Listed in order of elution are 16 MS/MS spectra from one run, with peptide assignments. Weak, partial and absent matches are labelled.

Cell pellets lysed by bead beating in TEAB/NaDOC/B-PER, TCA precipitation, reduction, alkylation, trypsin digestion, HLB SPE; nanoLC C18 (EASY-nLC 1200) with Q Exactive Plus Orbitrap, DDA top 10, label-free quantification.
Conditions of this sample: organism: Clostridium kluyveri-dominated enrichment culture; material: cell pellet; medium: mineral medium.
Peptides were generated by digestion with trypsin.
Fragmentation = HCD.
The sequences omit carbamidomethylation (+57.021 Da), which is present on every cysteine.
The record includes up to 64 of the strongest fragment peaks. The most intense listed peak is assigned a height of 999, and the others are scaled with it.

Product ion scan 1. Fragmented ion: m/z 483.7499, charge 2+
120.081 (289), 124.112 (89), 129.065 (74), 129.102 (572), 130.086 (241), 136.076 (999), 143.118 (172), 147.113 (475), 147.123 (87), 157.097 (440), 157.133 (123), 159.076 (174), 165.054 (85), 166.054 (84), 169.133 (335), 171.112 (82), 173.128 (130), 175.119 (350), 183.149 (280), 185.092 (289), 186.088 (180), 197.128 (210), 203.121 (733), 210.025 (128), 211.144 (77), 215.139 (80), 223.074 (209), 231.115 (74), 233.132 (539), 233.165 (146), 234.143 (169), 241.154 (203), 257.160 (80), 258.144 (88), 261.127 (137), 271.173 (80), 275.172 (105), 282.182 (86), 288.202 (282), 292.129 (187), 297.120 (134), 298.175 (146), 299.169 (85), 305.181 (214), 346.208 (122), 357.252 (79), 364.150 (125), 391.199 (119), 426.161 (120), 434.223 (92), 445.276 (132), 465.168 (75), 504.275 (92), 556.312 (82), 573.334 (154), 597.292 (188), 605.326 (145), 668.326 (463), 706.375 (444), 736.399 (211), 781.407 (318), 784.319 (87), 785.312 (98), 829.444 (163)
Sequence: SPLAYEASK isolated at M+1
Confidence in the match: almost certain, 99%
Close rivals: none
Formula: C43H68N10O15 | Cleavages seen: 7 of 8 | Order not shown by the fragments: S1-P2
Annotated peaks:
  129.102 y1-H2O
  130.086 y1-NH3
  136.076 imm. Y
  147.113 y1
  157.097 a2
  185.092 b2
  234.143 y2
  282.182 int(PLA)
  298.175 b3
  305.181 y3
  364.150 int(AYE)
  434.223 y4
  597.292 y5
  668.326 y6
  781.407 y7

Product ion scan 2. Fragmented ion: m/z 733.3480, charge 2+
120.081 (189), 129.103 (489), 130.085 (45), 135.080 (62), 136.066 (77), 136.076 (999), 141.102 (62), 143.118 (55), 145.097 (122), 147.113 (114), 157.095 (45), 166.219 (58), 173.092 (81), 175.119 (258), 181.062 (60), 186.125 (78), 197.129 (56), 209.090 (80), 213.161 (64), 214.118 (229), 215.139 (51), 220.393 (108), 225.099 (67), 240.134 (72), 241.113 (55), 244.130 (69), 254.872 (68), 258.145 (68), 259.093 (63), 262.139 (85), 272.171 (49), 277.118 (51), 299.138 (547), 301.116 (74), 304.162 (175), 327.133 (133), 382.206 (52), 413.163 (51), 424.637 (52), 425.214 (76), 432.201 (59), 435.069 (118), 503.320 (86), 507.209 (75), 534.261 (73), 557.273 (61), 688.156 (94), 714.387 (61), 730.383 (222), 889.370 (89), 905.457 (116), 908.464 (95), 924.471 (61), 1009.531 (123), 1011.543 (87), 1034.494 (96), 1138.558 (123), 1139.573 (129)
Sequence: YYETFEEIKDK isolated at M+1
Confidence in the match: almost certain, 99%
Close rivals: none
Formula: C68H97N13O23 | Cleavages seen: 6 of 10 | Order not shown by the fragments: F5-E7, I8-K9
Annotated peaks:
  120.081 imm. F
  129.103 y1-H2O
  130.085 y1-NH3
  136.076 imm. Y
  147.113 y1
  244.130 y2-H2O
  262.139 y2
  299.138 a2
  327.133 b2
  503.320 y4
  507.209 int(ETFE)
  908.464 y7
  1009.531 y8
  1138.558 y9

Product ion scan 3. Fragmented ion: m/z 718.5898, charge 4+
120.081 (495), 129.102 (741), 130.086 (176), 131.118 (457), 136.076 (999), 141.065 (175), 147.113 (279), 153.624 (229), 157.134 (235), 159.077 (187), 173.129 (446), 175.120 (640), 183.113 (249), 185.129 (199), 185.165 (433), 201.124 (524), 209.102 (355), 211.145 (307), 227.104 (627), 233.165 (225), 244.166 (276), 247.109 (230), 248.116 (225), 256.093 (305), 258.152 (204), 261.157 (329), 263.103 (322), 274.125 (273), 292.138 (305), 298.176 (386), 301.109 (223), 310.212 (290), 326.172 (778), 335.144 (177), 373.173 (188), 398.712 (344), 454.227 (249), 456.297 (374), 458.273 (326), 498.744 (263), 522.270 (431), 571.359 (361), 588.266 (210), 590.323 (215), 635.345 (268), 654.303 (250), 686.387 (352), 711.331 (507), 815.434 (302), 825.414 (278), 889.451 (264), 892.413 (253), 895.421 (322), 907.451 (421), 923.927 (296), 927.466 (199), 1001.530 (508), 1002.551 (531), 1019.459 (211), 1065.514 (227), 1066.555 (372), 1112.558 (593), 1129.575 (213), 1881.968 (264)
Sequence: ICATHAGITVGEDGASHQSVEDISLM(ox)R isolated at M+1
Confidence in the match: highly likely, 90%
Close rivals: none
Formula: C117H192N36O44S2 | Cleavages seen: 10 of 26 | Order not shown by the fragments: I1-C2, A3-H5, I8-V10, E12-Q18, S19-D22, S24-M26
Annotated peaks:
  175.120 y1
  274.125 b2
  292.138 b5++
  454.227 b9-H2O++
  458.273 y4-CH4SO
  522.270 y4
  571.359 y5-CH4SO
  635.345 y5
  654.303 b6
  686.387 y6-CH4SO
  711.331 b7
  815.434 y7-CH4SO
  895.421 y16++
  907.451 b9-H2O
  923.927 y17++
  1001.530 y9-CH4SO
  1065.514 y9

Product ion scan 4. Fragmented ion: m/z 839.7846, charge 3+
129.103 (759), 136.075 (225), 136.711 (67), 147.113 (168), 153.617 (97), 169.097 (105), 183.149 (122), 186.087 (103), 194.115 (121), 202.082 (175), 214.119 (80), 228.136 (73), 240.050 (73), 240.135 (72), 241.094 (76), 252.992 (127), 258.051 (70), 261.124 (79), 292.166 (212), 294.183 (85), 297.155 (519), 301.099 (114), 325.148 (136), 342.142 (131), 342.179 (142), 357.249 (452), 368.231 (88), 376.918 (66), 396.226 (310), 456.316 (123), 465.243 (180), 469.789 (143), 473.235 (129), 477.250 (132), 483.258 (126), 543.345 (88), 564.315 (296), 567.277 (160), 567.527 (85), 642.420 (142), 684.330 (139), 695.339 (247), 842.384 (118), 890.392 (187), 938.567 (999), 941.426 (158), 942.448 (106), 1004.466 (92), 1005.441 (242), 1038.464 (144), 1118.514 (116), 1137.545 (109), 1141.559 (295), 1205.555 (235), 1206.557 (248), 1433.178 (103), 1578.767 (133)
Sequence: YKGQPYKENEELVPAQVSVPLK isolated at M+1
Confidence in the match: highly likely, 90%
Close rivals: none
Formula: C115H182N28O35 | Cleavages seen: 8 of 21 | Order not shown by the fragments: Y1-K2, G3-Q4, P5-V13, P14-Q16, P20-L21
Annotated peaks:
  129.103 y1-H2O
  136.075 imm. Y
  147.113 y1
  292.166 b2
  297.155 int(PAQ)
  357.249 y3
  396.226 int(VPAQ)
  456.316 y4
  469.789 y9++
  477.250 b4
  483.258 int(PAQVS)
  543.345 y5
  642.420 y6
  938.567 y9
  1578.767 b13

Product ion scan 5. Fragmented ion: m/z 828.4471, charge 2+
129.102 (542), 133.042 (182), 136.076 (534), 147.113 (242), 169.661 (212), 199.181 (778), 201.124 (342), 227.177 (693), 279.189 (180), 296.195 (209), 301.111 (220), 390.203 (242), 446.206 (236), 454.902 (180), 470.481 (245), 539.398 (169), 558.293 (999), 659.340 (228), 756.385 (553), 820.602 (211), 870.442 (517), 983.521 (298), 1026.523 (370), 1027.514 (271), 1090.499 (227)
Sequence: LILCTAINPTPAGEGK isolated at M+1
Confidence in the match: almost certain, 99%
Close rivals: none
Formula: C72H123N19O23S | Cleavages seen: 8 of 15 | Order not shown by the fragments: L3-A6, P11-A12, G13-G15
Annotated peaks:
  129.102 y1-H2O
  133.042 imm. C(cam)
  147.113 y1
  199.181 a2
  227.177 b2
  390.203 y4
  446.206 int(LCTA)
  558.293 y6
  659.340 y7
  756.385 y8
  870.442 y9
  983.521 y10

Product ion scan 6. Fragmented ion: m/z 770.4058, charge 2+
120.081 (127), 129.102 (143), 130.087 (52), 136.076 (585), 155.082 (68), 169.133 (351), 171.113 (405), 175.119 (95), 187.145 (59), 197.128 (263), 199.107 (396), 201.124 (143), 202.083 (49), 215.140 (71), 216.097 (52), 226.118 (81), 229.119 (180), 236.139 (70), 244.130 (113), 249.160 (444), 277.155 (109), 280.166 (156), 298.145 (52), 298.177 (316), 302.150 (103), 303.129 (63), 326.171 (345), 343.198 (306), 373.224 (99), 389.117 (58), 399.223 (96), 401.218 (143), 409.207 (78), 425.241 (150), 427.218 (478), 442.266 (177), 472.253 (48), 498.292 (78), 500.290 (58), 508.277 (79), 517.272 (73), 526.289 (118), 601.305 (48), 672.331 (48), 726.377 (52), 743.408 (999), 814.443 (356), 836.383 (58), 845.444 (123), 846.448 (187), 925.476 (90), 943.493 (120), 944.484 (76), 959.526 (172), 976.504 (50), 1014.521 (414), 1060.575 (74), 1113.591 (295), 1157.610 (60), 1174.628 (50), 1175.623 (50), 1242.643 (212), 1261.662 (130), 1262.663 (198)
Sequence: TPVEVAEAPGFVVN(-nh3)K
Confidence in the match: more likely than not, 75%
Close rivals: other - less likely, 25%
Annotated peaks:
  120.081 imm. F
  129.102 y1-H2O
  130.087 y1-NH3
  155.082 int(PG)
  169.133 int(PV-CO)
  171.113 a2
  197.128 int(PV)
  199.107 b2
  201.124 int(VE-CO)
  226.118 y2-H2O
  229.119 int(VE)
  244.130 y2
  280.166 b3-H2O
  298.177 b3
  302.150 int(PGF)
  326.171 y3-NH3
  343.198 y3
  399.223 a4
  401.218 int(PGFV)
  409.207 b4-H2O
  425.241 y4-NH3
  427.218 b4
  442.266 y4
  472.253 y9++
  498.292 a5
  500.290 int(PGFVV)
  508.277 b5-H2O
  526.289 b5
  726.377 b7
  743.408 y7
  814.443 y8
  925.476 y9-H2O
  943.493 y9
  1014.521 y10
  1113.591 y11
  1242.643 y12

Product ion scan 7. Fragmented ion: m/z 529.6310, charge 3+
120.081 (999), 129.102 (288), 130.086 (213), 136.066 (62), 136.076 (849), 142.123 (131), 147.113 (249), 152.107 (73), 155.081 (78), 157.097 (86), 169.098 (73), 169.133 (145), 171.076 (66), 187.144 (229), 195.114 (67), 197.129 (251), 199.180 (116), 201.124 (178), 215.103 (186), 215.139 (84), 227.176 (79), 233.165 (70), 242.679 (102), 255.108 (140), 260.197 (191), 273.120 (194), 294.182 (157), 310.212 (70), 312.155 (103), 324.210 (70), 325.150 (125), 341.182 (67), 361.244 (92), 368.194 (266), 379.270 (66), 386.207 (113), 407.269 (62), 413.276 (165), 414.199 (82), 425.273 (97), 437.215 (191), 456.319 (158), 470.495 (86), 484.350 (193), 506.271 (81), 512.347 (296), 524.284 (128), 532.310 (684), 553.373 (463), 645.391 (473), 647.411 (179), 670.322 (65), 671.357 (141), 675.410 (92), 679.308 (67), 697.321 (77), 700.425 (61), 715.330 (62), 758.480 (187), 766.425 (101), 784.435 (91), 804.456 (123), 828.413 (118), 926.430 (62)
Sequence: VDSPSGTALLLGNTIK isolated at M+1
Confidence in the match: almost certain, 99%
Close rivals: none
Formula: C69H120N18O24 | Cleavages seen: 8 of 15 | Order not shown by the fragments: V1-D2, S3-A8, G12-N13
Annotated peaks:
  129.102 y1-H2O
  130.086 y1-NH3
  147.113 y1
  215.103 b2
  255.108 int(GNT-H2O)
  260.197 y2
  273.120 int(GNT)
  361.244 y3
  386.207 int(LGNT)
  414.199 int(PSGTA)
  532.310 y5
  645.391 y6
  697.321 b8-H2O
  715.330 b8
  758.480 y7
  828.413 b9

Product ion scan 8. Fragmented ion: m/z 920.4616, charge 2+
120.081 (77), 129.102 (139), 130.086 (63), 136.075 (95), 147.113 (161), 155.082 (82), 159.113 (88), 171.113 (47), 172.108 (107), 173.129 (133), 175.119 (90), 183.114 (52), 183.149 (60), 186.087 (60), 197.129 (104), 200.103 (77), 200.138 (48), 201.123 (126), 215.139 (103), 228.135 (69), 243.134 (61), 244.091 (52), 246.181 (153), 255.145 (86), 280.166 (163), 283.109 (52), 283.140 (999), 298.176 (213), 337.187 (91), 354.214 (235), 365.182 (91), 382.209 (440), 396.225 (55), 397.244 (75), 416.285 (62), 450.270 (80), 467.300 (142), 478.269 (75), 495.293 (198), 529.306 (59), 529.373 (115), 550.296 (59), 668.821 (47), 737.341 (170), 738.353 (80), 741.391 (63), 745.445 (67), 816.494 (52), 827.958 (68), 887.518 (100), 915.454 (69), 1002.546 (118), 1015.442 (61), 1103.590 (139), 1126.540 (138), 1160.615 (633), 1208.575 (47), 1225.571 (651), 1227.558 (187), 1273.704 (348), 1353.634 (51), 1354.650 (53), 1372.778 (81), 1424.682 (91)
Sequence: LTTVAQPIYDMGSVGMR isolated at M+1
Confidence in the match: highly likely, 90%
Close rivals: none
Formula: C79H131N21O25S2 | Cleavages seen: 7 of 16 | Order not shown by the fragments: L1-T2, T3-V4, P7-I8, Y9-D10, M11-M16
Annotated peaks:
  136.075 imm. Y
  175.119 y1
  197.129 b2-H2O
  215.139 b2
  298.176 b3-H2O
  397.244 b4-H2O
  737.341 y7
  1015.442 y9
  1225.571 y11
  1353.634 y12
  1424.682 y13

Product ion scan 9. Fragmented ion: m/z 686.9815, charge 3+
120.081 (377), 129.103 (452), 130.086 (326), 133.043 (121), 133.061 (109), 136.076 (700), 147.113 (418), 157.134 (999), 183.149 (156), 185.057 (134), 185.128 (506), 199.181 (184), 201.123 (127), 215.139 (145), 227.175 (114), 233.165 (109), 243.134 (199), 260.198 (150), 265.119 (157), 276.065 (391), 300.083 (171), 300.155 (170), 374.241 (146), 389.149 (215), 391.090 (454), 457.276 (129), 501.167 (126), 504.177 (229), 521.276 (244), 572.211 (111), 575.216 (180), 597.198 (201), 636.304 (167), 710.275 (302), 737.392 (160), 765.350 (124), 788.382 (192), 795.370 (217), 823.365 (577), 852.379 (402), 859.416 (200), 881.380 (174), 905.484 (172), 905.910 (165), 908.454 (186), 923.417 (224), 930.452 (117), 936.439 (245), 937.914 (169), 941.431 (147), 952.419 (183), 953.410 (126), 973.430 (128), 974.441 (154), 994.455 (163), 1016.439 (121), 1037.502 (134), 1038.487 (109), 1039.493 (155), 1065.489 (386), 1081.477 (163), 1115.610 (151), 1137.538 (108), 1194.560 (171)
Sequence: LADCDLIIEAASEDM(ox)NIK and a sodium ion in place of a proton (+21.982 Da), position not fixed by the fragments
Confidence in the match: highly likely, 90%
Close rivals: none
Annotated peaks:
  129.103 y1-H2O
  130.086 y1-NH3
  133.043 imm. C(cam)
  147.113 y1
  157.134 a2
  185.128 b2
  199.181 int(LI-CO)
  215.139 int(IE-CO)
  227.175 int(LI)
  243.134 int(IE)
  260.198 y2
  276.065 int(DC)
  300.155 b3
  374.241 y3
  457.276 y4-CH4SO
  521.276 y4
  597.198 b5
  636.304 y5
  710.275 b6
  765.350 y6
  788.382 y7-CH4SO
  795.370 a7
  823.365 b7
  852.379 y7
  859.416 y8-CH4SO
  905.910 y16-CH4SO++
  908.454 a8
  923.417 y8
  930.452 y9-CH4SO
  936.439 b8
  937.914 y16++
  941.431 y17-CH4SO++
  973.430 y17++
  994.455 y9
  1037.502 a9
  1065.489 b9

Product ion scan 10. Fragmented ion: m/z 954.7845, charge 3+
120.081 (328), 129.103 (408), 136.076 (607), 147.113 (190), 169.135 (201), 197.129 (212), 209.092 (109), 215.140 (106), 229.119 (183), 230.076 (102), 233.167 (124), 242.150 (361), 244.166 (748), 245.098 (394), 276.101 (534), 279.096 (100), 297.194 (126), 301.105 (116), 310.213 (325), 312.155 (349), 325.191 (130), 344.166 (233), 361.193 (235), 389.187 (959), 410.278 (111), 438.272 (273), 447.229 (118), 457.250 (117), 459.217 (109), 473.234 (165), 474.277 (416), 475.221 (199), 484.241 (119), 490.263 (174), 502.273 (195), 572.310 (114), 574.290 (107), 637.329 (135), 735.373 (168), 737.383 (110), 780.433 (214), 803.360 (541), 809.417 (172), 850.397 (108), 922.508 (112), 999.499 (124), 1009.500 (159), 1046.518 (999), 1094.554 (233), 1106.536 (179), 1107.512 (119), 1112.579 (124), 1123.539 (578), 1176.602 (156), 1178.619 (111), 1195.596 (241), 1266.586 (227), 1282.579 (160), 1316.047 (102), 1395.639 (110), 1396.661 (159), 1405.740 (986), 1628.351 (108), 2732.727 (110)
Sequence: KLYDFINDNPM(ox)VEGYPVDYVNDPK isolated at M+1
Confidence in the match: almost certain, 99%
Close rivals: none
Formula: C130H189N29O42S | Cleavages seen: 12 of 23 | Order not shown by the fragments: K1-I6, N7-D8, P10-V12, G14-Y15, P16-V17, N21-D22
Annotated peaks:
  120.081 imm. F
  129.103 y1-H2O
  136.076 imm. Y
  147.113 y1
  244.166 y2
  312.155 int(PVD)
  344.166 int(PM(ox)V)
  473.234 y4
  475.221 int(YPVD)
  502.273 b4-H2O
  572.310 y5
  574.290 int(PVDYV)
  735.373 y6
  780.433 b6
  850.397 y7
  1009.500 b8
  1046.518 y9
  1106.536 b9-NH3
  1123.539 b9
  1266.586 y11
  1395.639 y12

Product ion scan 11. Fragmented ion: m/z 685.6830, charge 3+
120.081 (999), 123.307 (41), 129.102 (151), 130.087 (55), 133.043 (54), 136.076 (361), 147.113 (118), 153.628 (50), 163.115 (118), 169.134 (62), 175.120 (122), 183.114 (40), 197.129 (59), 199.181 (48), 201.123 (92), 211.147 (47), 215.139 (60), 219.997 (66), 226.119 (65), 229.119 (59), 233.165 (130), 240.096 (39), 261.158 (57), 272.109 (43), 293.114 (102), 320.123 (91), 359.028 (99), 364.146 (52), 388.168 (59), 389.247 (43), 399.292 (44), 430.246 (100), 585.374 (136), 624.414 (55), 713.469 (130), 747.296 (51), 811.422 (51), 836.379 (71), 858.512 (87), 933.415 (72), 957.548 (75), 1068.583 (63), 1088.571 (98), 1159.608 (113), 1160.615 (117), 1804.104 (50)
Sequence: GDFIGIYEAMEDKPVTIR isolated at M+1
Confidence in the match: almost certain, 99%
Close rivals: none
Formula: C92H144N22O29S | Cleavages seen: 9 of 17 | Order not shown by the fragments: G1-F3, G5-E8, E11-D12, P14-V15, T16-I17
Annotated peaks:
  120.081 imm. F
  136.076 imm. Y
  169.134 int(PV-CO)
  175.120 y1
  183.114 int(VT-H2O)
  197.129 int(PV)
  201.123 int(VT)
  215.139 int(TI)
  233.165 int(FI-CO)
  261.158 int(FI)
  293.114 int(YE)
  320.123 b3
  389.247 y3
  585.374 y5
  713.469 y6
  811.422 y14++
  957.548 y8
  1088.571 y9
  1159.608 y10
  1160.615 y10 isotope

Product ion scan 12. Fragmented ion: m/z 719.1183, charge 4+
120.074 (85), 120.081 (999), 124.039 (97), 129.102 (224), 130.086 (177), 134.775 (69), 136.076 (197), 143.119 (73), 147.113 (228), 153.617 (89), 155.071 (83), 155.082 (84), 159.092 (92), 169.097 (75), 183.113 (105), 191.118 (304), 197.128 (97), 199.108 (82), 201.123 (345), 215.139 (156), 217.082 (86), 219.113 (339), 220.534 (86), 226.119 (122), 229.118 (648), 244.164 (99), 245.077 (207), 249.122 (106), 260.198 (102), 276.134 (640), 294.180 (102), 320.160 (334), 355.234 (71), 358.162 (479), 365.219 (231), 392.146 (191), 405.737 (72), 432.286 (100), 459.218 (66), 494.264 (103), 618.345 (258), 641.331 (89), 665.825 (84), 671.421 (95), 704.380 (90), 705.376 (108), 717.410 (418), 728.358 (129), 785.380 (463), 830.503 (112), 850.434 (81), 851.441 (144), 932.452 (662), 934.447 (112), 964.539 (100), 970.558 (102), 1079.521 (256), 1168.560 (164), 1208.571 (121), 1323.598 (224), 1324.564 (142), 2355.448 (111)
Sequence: AFGAPSGQAFGIMHAAPAGVGM(ox)IVADTALK isolated at M+1
Confidence in the match: about even, 50%
Close rivals: AFGAPSGQAFGIM(ox)HAAPAGVGMIVADTALK isolated at M+1 - about even, 40%
The doubt is over which residue is modified.
Annotated peaks (first sequence):
  120.081 imm. F
  129.102 y1-H2O
  130.086 y1-NH3
  147.113 y1
  191.118 a2
  219.113 b2
  226.119 int(GAP)
  260.198 y2
  276.134 b3
  432.286 y4
  618.345 y6
  717.410 y7
  830.503 y8
  934.447 b10
  970.558 y10-CH4SO

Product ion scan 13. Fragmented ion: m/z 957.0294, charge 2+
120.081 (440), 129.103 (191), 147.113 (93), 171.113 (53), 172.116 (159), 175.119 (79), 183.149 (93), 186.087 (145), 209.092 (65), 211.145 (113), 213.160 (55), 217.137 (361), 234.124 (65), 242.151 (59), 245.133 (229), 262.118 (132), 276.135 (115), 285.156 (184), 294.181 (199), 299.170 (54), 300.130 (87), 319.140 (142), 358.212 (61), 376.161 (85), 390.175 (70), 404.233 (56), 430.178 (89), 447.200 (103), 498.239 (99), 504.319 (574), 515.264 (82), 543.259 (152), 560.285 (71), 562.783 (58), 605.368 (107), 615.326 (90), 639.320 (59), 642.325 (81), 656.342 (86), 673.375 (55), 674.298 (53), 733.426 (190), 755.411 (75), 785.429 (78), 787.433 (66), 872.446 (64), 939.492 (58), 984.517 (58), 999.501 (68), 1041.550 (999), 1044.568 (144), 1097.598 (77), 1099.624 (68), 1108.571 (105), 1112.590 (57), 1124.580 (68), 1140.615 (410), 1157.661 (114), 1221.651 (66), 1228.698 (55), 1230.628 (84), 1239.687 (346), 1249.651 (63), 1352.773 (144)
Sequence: IGNFQLVVPTTWNLGPR isolated at M+1
Confidence in the match: highly likely, 90%
Close rivals: none
Formula: C89H138N24O23 | Cleavages seen: 7 of 16 | Order not shown by the fragments: I1-G2, F4-Q5, P9-P16
Annotated peaks:
  120.081 imm. F
  171.113 b2
  175.119 y1
  285.156 b3
  319.140 int(GNF)
  390.175 int(NFQ)
  447.200 int(GNFQ)
  515.264 int(TWNL)
  543.259 b5-NH3
  560.285 b5
  656.342 b6-NH3
  755.411 b7-NH3
  1041.550 y9
  1140.615 y10
  1239.687 y11
  1352.773 y12

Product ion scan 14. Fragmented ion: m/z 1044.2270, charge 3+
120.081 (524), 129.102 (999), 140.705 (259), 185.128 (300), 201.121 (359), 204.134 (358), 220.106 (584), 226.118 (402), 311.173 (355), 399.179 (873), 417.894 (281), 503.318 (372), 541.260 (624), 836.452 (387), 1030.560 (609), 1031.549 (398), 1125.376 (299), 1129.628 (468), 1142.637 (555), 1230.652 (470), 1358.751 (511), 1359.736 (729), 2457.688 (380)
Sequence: KAAPSYGLEIVTAGVTNVSEVPQSLDSIVGK isolated at M+1
Confidence in the match: about even, 55%
Close rivals: other - about even, 45%
Annotated peaks:
  129.102 y1-H2O
  204.134 y2
  503.318 y5
  541.260 int(PQSLD)
  1030.560 b10
  1129.628 b11
  1142.637 y11
  1358.751 b14

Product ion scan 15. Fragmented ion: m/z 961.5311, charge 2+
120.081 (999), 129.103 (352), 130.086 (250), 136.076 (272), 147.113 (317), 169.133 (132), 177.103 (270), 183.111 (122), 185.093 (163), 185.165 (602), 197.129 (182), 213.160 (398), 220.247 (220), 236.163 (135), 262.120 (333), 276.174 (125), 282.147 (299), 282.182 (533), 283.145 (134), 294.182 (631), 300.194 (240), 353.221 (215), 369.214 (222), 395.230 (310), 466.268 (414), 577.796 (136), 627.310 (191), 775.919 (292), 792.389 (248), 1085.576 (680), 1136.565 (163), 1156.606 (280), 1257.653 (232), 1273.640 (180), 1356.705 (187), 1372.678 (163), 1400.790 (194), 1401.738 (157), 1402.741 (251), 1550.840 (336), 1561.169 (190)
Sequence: VISAPPSLAPTFLAFDFK isolated at M+1
Confidence in the match: almost certain, 99%
Close rivals: none
Formula: C94H141N19O24 | Cleavages seen: 9 of 17 | Order not shown by the fragments: V1-I2, S7-L8, P10-L13, A14-D16
Annotated peaks:
  120.081 imm. F
  129.103 y1-H2O
  130.086 y1-NH3
  147.113 y1
  185.093 int(PS)
  185.165 a2
  213.160 b2
  282.147 int(PPS)
  282.182 b3-H2O
  294.182 y2
  300.194 b3
  353.221 b4-H2O
  369.214 int(ISAP)
  395.230 int(PPSL)
  466.268 int(PPSLA)
  627.310 y5
  775.919 y14++
  1085.576 y9
  1156.606 y10
  1356.705 y12
  1550.840 y14

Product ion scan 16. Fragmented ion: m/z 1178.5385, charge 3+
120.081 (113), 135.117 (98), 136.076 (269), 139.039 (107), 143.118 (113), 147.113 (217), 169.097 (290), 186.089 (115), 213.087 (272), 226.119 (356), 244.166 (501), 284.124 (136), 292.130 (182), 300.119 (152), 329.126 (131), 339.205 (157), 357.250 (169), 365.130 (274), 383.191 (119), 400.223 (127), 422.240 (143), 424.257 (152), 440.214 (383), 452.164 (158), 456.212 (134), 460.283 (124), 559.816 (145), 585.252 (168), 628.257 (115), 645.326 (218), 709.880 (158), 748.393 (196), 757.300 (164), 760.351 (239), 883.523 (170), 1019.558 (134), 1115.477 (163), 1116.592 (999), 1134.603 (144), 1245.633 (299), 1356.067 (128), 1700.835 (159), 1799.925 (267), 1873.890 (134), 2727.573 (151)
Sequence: YQCSVCGFIYDPAVGDPDSGVEPGTLFEDLPK isolated at M+1
Confidence in the match: highly likely, 90%
Close rivals: none
Formula: C157H230N36O53S2 | Cleavages seen: 11 of 31 | Order not shown by the fragments: Y1-Q2, S4-I9, Y10-D16, P17-V21, G24-L26, F27-D29
Annotated peaks:
  120.081 imm. F
  136.076 imm. Y
  147.113 y1
  169.097 int(PA)
  213.087 int(DP)
  244.166 y2
  284.124 int(DPA)
  292.130 b2
  300.119 int(PDS)
  357.250 y3
  365.130 int(CGF)
  383.191 int(DPAV)
  422.240 y7-H2O++
  440.214 int(PAVGD)
  452.164 b3
  456.212 int(PDSGV)
  585.252 int(PDSGVE)
  645.326 int(PGTLFE)
  748.393 y6
  1019.558 y9
  1115.477 b9
  1116.592 y10
  1245.633 y11
  1700.835 y16